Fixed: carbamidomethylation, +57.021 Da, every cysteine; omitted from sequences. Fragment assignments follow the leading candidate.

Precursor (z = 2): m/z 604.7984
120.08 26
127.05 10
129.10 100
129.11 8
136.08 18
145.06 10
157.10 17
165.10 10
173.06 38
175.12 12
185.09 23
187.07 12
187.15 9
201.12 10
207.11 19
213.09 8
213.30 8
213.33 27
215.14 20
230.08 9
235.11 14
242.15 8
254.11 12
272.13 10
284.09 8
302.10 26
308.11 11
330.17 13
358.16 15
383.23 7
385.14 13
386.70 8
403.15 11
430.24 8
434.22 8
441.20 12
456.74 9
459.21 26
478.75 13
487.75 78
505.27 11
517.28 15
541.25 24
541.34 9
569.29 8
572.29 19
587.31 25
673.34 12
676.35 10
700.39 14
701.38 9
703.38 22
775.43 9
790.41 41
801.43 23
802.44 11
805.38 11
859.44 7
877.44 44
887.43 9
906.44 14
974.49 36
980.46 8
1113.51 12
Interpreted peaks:
175.12: y1 +R
430.24: y4 +SPA
517.28: y5 +S
703.38: y7 +VS
790.41: y8 +S
877.44: y9 +S
974.49: y10 +P
487.75: y10^2
235.11: b2 +FS
386.70: y8-H2O^2
859.44: y9-H2O
478.75: y10-H2O^2
207.11: a2
254.11: SPS-H2O internal
272.13: SPS internal
120.08: imm F
129.11: imm R
Matches: {"FSPSSVSSSPAR": "99%"}
Mass error: -0.9 ppm
Bond coverage: 7 of 11
From protein: Bri3-binding protein (bri3bp, A2CEA9)
Location: 102-113
Species: Danio rerio
Peptide ends: one end was not made by the enzyme

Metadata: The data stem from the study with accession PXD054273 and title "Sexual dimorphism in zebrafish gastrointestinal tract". In terms of species, the sample is from Danio rerio. GI tract homogenized in 1% SDS with sonication; proteins run ~2 cm into 12% SDS-PAGE, in-gel reduction, alkylation and trypsin digestion; peptides extracted with formic acid/acetonitrile; label-free LC-MS/MS on Q Exactive HF. Experimental condition: material: gastrointestinal tract. Protease: trypsin. Instrument: Q Exactive HF (fragmentation by HCD).